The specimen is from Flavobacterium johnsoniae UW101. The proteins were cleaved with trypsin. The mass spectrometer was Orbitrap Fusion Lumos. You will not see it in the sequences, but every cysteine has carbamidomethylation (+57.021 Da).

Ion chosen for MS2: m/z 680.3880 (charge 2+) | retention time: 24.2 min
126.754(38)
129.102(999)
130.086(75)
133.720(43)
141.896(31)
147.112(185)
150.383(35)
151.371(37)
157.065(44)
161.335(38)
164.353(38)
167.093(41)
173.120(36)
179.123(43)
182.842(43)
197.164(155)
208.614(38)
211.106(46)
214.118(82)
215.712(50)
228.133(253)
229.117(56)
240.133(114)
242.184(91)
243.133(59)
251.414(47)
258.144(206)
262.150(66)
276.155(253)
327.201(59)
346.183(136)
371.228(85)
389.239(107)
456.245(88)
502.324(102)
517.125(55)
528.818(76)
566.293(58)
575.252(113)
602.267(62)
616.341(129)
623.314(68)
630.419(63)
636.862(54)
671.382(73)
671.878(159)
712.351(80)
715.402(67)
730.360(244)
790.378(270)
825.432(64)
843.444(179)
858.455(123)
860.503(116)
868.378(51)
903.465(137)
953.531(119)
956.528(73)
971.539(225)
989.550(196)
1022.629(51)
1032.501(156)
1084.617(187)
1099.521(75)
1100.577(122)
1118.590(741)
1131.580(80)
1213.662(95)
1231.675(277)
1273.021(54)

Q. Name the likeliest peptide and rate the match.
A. {"KIEETEKLIEK": "99%"}

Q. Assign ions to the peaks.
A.
- y1, 147.112
- y2, 276.155
- y3, 389.239
- y4, 502.324
- y5, 630.419
- y7, 860.503
- y8, 989.550
- y9, 1118.590
- y10, 1231.675
- y10 2+, 616.341
- b2, 242.184
- b3, 371.228
- b6, 730.360
- b7, 858.455
- b8, 971.539
- b9, 1084.617
- b10, 1213.662
- y1-H2O, 129.102
- y1-NH3, 130.086
- y2-H2O, 258.144
- y9-H2O, 1100.577
- b6-H2O, 712.351
- b8-H2O, 953.531
- parent-H2O 2+, 671.382
- parent-NH3 2+, 671.878
- int(IE), 243.133
Looks chimeric with: INVEISKNDGGGR/2 at m/z 679.85, with b2 228.133, b3 327.201, y4 346.183, b4 456.245, y6 575.252, y8 790.378, y9 903.465, y10 1032.501